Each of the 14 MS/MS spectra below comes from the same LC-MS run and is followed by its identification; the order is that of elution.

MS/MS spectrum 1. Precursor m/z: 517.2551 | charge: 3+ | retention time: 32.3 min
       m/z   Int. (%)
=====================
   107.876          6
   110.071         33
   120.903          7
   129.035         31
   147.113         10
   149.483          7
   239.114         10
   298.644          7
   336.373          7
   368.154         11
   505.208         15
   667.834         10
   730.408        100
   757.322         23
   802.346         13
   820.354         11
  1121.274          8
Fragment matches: 147.113 y1 +K; 730.408 y6; 239.114 b2 +HT; 368.154 b3 +E; 505.208 b4 +H; 820.354 b7 +VTD; 802.346 b7-H2O; 110.071 imm(H)
Possible sequences:
1. HTEHVTDPKEQTK (good, 90%)
Explained intensity: 66%
Residues whose order the peaks leave open: H1-T2, V5-D7, P8-T12

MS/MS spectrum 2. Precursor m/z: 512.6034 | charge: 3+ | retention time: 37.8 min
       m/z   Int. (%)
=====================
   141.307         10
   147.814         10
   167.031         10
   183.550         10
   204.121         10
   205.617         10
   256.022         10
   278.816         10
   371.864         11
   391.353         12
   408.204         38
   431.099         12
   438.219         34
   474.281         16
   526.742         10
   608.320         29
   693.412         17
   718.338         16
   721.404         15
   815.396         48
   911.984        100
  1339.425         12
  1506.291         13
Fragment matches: 474.281 y4; 718.338 y6 +DE; 815.396 y7 +P; 408.204 y7^2; 438.219 b4; 608.320 b6 +LG; 721.404 b7 +L; 693.412 a7
Possible sequences:
1. RSGHLGLPDEGNRK (good, 90%)
Explained intensity: 46%
Residues whose order the peaks leave open: R1-H4, L5-G6, D9-E10, G11-K14

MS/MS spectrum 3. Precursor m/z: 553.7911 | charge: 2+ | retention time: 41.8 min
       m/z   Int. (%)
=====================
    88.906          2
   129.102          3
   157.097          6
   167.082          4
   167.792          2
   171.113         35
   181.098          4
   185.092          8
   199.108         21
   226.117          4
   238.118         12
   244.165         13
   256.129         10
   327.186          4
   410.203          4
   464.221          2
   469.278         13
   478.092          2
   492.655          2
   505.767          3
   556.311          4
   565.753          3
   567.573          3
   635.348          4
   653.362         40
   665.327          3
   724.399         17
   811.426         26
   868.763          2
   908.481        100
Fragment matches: 244.165 y2 +PK; 469.278 y4 +PQ; 556.311 y5 +S; 653.362 y6 +P; 327.186 y6^2; 724.399 y7 +A; 811.426 y8 +S; 908.481 y9 +P; 199.108 b2 +PT; 129.102 y1-H2O; 635.348 y6-H2O; 181.098 b2-H2O; 171.113 a2; 157.097 internal-PS-CO; 167.082 internal-PS-H2O; 185.092 internal-PS; 226.117 internal-PQ; 238.118 internal-PSA-H2O; 256.129 internal-PSA; 410.203 internal-PSPQ
Possible sequences:
1. PTPSAPSPQPK (good, 90%)
Explained intensity: 93%
Residues whose order the peaks leave open: P1-T2, P8-Q9, P10-K11

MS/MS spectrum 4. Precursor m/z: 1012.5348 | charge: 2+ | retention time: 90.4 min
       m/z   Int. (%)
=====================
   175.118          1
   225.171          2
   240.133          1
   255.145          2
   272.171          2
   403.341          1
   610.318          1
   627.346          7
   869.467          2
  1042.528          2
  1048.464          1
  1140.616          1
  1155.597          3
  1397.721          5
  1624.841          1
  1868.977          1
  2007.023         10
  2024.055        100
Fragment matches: 175.118 y1 +R; 272.171 y2 +P; 869.467 y8; 1140.616 y11 +SAL; 1397.721 y13 +QE; 627.346 b5; 1042.528 b9; 1155.597 b10 +L; 1624.841 b15; 255.145 y2-NH3; 610.318 b5-NH3; 2024.055 p
Possible sequences:
1. RILEDQESALPAAMVQPR (good, 90%)
Explained intensity: 89%
Residues whose order the peaks leave open: R1-D5, Q6-E7, S8-A9, P11-V15

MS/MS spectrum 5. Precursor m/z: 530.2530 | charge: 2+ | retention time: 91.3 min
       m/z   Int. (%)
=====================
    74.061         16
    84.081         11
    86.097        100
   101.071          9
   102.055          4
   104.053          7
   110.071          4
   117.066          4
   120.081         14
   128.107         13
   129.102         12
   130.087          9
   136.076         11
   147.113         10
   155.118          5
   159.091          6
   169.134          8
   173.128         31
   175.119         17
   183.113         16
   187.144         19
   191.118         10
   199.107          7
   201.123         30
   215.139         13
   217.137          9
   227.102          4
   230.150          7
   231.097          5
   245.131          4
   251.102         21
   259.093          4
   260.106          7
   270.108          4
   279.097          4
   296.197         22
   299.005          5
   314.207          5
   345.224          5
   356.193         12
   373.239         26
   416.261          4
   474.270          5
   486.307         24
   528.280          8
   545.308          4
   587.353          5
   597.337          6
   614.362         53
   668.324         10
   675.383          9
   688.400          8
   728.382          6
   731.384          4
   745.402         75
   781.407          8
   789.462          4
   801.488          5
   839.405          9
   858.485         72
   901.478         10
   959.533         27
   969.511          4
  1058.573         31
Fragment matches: 147.113 y1 +K; 668.324 y6; 781.407 y7 +L; 279.097 b2 +DY; 129.102 y1-H2O; 130.087 y1-NH3; 251.102 a2; 74.061 imm(T); 84.081 imm(K-NH3); 86.097 imm(L/I); 120.081 imm(F); 136.076 imm(Y)
Possible sequences:
1. DYLSADTFK (good, 90%)
Explained intensity: 24%
Residues whose order the peaks leave open: D1-Y2, S4-F8
Likely also present: EELTLEGIR/2 at m/z 530.29, with 175.119 y1; 259.093 b2; 345.224 y3; 474.270 y4; 587.353 y5; 688.400 y6; 801.488 y7

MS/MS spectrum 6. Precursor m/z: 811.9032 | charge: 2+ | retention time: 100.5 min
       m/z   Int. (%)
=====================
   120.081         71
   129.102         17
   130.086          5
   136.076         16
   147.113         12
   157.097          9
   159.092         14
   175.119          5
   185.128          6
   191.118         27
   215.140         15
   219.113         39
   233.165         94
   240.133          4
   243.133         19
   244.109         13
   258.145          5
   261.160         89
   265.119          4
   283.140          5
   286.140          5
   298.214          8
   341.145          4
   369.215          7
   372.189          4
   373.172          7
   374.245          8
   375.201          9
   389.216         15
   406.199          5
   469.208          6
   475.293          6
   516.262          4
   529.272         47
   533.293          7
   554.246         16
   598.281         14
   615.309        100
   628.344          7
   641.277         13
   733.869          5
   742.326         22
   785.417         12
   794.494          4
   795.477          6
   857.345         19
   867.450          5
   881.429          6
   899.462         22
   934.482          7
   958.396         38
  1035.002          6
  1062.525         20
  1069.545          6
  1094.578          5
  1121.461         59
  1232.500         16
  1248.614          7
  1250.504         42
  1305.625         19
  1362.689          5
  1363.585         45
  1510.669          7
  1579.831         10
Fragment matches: 147.113 y1 +K; 389.216 y3 +NQ; 615.309 y5 +PE; 785.417 y7 +GL; 899.462 y8 +N; 1062.525 y9 +Y; 1248.614 y10 +W; 1305.625 y11 +G; 219.113 b2 +AF; 375.201 b4 +VG; 129.102 y1-H2O; 130.086 y1-NH3; 258.145 y2-NH3; 372.189 y3-NH3; 598.281 y5-NH3; 191.118 a2; 341.145 internal-PEN; 469.208 internal-PENQ; 120.081 imm(F); 136.076 imm(Y); 159.092 imm(W)
Possible sequences:
1. AFVGWYNGLPENQK (firm, 99%)
Explained intensity: 38%
Residues whose order the peaks leave open: A1-F2, G8-L9, P10-E11, N12-Q13
Likely also present: LFLEYTDTSYEDK/2 at m/z 812.37, with 261.160 b2; 374.245 b3; 554.246 y4; 641.277 y5; 742.326 y6; 958.396 y8; 1121.461 y9; 1250.504 y10; 1363.585 y11; 1510.669 y12

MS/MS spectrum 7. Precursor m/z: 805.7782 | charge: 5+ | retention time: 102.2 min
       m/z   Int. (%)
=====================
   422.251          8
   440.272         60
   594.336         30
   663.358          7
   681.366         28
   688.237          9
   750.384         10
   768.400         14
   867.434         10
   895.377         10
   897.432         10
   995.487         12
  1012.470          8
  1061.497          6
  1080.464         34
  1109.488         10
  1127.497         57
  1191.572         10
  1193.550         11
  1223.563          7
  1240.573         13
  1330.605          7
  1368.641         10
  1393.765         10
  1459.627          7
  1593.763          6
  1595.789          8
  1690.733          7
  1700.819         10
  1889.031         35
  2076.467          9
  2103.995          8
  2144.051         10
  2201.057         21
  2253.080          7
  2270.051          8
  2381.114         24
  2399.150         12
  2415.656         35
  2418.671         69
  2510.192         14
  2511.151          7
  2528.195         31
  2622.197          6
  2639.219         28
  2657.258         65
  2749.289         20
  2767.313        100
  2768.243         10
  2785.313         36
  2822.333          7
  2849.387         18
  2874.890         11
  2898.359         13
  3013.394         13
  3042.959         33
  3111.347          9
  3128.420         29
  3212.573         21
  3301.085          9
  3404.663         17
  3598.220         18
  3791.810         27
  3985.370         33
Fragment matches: 895.377 y8; 1080.464 y10 +GQ; 1193.550 y11 +L; 1330.605 y12 +H; 1459.627 y13 +E; 1700.819 y15 +IK; 2399.150 y21; 2528.195 y22 +E; 2657.258 y23 +E; 2785.313 y24 +Q; 2898.359 y25 +L; 3013.394 y26 +D; 3128.420 y27 +D; 594.336 b6; 681.366 b7 +S; 768.400 b8 +S; 897.432 b9 +E; 1012.470 b10 +D; 1127.497 b11 +D; 1240.573 b12 +L; 1368.641 b13 +Q; 2253.080 y20-NH3; 2381.114 y21-H2O; 1191.572 y21-NH3^2; 2510.192 y22-H2O; 2511.151 y22-NH3; 2639.219 y23-H2O; 2767.313 y24-H2O; 2768.243 y24-NH3; 3111.347 y27-NH3; 422.251 b4-H2O; 663.358 b7-H2O; 750.384 b8-H2O; 1109.488 b11-H2O; 1223.563 b12-NH3
Possible sequences:
1. RVPSPGSSEDDLQEEEQLEQAIKEHLGQGSSQEMEK (good, 90%)
Explained intensity: 56%
Residues whose order the peaks leave open: R1-G6, E16-A21, I22-K23, G27-Q28, G29-K36

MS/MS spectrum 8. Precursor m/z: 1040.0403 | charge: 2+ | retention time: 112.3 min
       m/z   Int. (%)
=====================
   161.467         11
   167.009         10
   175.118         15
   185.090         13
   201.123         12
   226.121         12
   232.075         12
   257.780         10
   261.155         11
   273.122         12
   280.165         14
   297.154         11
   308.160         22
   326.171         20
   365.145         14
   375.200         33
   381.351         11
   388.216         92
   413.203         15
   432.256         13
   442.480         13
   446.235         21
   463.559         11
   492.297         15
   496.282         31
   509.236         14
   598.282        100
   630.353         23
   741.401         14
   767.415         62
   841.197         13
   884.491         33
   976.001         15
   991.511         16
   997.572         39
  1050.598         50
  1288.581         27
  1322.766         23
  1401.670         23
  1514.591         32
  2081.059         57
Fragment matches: 261.155 y2 +NK; 375.200 y3 +N; 446.235 y4 +A; 630.353 y6 +AI; 767.415 y7 +H; 1050.598 y10 +GLI; 741.401 y14^2; 326.171 b3 +(-17.03)-QTI; 413.203 b4 +S; 598.282 b6 +NA; 976.001 y19-NH3^2; 308.160 b3-H2O; 509.236 b5-H2O; 185.090 a2; 201.123 internal-IS; 232.075 internal-AC(+57.02)
Possible sequences:
1. (-17.03)-QTISNAC(+57.02)GTIGLIHAIANNK (good, 90%)
Explained intensity: 44%
Residues whose order the peaks leave open: Q1-I3, N5-A6, C7-I10, G11-I13, A15-I16, N19-K20

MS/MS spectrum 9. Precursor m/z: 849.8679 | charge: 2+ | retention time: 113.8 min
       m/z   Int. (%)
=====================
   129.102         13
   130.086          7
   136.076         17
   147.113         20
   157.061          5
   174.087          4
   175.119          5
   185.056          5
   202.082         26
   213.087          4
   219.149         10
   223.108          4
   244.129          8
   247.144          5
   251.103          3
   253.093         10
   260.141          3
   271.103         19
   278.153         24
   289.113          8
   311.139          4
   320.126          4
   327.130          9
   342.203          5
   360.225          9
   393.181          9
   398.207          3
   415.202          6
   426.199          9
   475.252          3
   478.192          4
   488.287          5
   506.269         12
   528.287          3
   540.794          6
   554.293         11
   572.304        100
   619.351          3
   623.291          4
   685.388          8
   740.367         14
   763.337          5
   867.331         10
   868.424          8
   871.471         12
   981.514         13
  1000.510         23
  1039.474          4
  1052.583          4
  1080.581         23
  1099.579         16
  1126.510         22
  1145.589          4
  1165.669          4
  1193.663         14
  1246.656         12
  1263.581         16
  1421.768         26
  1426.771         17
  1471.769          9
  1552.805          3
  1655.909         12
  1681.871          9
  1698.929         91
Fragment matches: 175.119 y1 +R; 488.287 y4 +IAE; 1039.474 y8; 1126.510 y9 +S; 1263.581 y10 +H; 763.337 y12^2 +DF; 623.291 y10-H2O^2; 136.076 imm(Y)
Possible sequences:
1. (+42.01)-MDFHSC(+57.02)LYDIAER (good, 90%)
Explained intensity: 10%
Residues whose order the peaks leave open: D2-F3, C6-D9, I10-E12

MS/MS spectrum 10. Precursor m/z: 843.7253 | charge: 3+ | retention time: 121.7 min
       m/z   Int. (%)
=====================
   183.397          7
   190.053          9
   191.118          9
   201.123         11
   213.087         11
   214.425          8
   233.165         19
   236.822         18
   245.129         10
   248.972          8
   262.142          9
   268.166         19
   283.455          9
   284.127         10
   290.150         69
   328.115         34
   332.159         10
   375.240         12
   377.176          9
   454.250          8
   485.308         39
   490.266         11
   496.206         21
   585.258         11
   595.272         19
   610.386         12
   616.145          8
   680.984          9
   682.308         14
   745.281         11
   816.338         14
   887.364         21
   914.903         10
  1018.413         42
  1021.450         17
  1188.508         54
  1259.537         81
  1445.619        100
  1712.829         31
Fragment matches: 262.142 y2 +DK; 585.258 y5 +HAD; 745.281 y6 +C(+57.02); 816.338 y7 +A; 887.364 y8 +A; 1018.413 y9 +M; 1188.508 y11 +GL; 1259.537 y12 +A; 1445.619 y13 +W; 290.150 b3 +AAF; 490.266 b5 +LS; 284.127 y5-H2O^2; 201.123 internal-LS; 213.087 internal-PD; 245.129 internal-LM; 268.166 internal-PAV; 328.115 internal-PDD; 595.272 internal-PDDPAV
Possible sequences:
1. AAFLSPDDPAVWAGLMAAC(+57.02)HADDK (good, 90%)
Explained intensity: 65%
Residues whose order the peaks leave open: A1-F3, L4-S5, P6-V11, G14-L15, H20-D22, D23-K24

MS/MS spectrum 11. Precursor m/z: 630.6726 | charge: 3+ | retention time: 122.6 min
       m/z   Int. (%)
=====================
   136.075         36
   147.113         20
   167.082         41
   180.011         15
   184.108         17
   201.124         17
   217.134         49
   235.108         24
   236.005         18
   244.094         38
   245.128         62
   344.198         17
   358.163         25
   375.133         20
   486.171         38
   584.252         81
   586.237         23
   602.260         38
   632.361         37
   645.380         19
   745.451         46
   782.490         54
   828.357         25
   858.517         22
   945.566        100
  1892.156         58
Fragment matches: 147.113 y1 +K; 632.361 y5; 745.451 y6 +I; 945.566 y8 +SL; 375.133 b3 +QMD; 602.260 b5 +QV; 486.171 b4-NH3; 584.252 b5-H2O; 201.124 internal-SL; 217.134 internal-PF-CO; 244.094 internal-DQ; 245.128 internal-PF; 344.198 internal-VPF; 358.163 internal-IED
Possible sequences:
1. QMDQVPFVSLIEDLKK (good, 90%)
Explained intensity: 63%
Residues whose order the peaks leave open: Q1-D3, Q4-V5, P6-V8, S9-L10, E12-K15

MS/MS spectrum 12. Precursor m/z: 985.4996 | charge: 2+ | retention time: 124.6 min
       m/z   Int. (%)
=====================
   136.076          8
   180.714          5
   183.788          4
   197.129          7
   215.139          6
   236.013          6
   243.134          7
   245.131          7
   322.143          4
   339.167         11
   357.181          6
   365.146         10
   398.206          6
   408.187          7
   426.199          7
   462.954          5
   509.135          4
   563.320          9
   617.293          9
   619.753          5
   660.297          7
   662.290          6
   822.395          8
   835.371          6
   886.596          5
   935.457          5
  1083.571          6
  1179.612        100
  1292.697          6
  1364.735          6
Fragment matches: 563.320 y5; 822.395 y8 +GSD; 1179.612 y11 +PFL; 1292.697 y12 +I; 243.134 b2 +EL; 357.181 b3 +N; 339.167 b3-H2O; 426.199 b4-H2O; 660.297 b6-H2O; 215.139 a2; 245.131 internal-PF; 322.143 internal-SYA; 365.146 internal-NSY; 617.293 internal-PFLGSD; 136.076 imm(Y)
Possible sequences:
1. ELNSYAIPFLGSDMSVVK (good, 90%)
Explained intensity: 71%
Residues whose order the peaks leave open: E1-L2, S4-A6, P8-L10, G11-D13, M14-K18

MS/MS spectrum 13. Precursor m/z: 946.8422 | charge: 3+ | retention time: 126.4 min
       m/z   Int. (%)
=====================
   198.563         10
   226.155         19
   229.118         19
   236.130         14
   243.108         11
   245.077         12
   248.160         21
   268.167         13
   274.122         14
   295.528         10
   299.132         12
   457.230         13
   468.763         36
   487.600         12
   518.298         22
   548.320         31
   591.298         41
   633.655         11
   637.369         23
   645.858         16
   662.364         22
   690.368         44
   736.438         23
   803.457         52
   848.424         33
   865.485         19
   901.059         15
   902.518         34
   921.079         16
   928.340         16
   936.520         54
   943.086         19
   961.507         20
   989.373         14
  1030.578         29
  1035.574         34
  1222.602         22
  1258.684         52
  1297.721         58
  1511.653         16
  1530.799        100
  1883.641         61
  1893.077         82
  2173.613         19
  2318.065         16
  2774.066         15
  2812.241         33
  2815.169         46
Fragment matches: 248.160 y2 +TK; 591.298 y5 +DEV; 690.368 y6 +V; 803.457 y7 +L; 902.518 y8 +V; 1030.578 y9 +Q; 1258.684 y11 +DI; 1530.799 y14 +GSQ; 637.369 b7; 736.438 b8 +V; 865.485 b9 +E; 936.520 b10 +A; 468.763 b10^2; 1035.574 b11 +V; 518.298 b11^2; 848.424 b18^2; 645.858 b14-H2O^2; 226.155 internal-PK; 229.118 internal-VE; 245.077 internal-DE; 268.167 internal-PAV; 457.230 internal-LVDE
Possible sequences:
1. GSPKPAVVEAVTTAGSQDIQVLVDEVTK (firm, 99%)
Explained intensity: 54%
Residues whose order the peaks leave open: G1-V7, T12-A14, G15-Q17, D24-V26, T27-K28

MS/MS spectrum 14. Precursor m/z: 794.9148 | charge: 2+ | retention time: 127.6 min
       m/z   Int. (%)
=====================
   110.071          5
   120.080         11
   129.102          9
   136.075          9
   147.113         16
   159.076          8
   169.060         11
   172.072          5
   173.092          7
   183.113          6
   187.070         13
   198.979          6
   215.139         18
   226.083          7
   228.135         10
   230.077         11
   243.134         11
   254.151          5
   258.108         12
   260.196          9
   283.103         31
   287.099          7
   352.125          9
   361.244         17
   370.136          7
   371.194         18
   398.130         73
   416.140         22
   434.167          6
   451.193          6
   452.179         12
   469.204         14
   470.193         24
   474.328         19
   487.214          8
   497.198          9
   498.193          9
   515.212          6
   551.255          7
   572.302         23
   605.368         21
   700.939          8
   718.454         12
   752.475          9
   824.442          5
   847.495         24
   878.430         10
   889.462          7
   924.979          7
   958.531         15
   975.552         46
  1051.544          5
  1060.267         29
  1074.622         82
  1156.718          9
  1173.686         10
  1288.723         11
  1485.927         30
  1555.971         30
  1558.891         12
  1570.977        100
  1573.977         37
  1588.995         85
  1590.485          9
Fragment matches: 147.113 y1 +K; 260.196 y2 +L; 361.244 y3 +T; 474.328 y4 +L; 605.368 y5 +M; 718.454 y6 +L; 847.495 y7 +E; 975.552 y8 +Q; 1074.622 y9 +V; 1173.686 y10 +V; 1288.723 y11 +D; 187.070 b2 +EG; 416.140 b4 +ND; 515.212 b5 +V; 129.102 y1-H2O; 958.531 y8-NH3; 169.060 b2-H2O; 283.103 b3-H2O; 398.130 b4-H2O; 497.198 b5-H2O; 159.076 a2; 487.214 a5; 172.072 internal-GN; 215.139 internal-LT; 228.135 internal-VQ; 230.077 internal-ND; 243.134 internal-EL; 258.108 internal-QE; 287.099 internal-GND; 371.194 internal-QEL
Possible sequences:
1. EGNDVVQELMLTLK (firm, 99%)
Explained intensity: 50%
Residues whose order the peaks leave open: E1-G2

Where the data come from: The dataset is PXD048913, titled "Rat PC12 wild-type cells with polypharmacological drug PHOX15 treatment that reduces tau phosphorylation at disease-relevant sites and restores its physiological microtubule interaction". The material is from Rattus norvegicus. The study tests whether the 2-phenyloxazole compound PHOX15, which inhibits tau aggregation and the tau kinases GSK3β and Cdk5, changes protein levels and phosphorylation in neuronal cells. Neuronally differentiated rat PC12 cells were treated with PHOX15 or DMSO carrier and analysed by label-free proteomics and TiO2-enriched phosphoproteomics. The peptides result from digestion with trypsin. Which instrument? Q Exactive.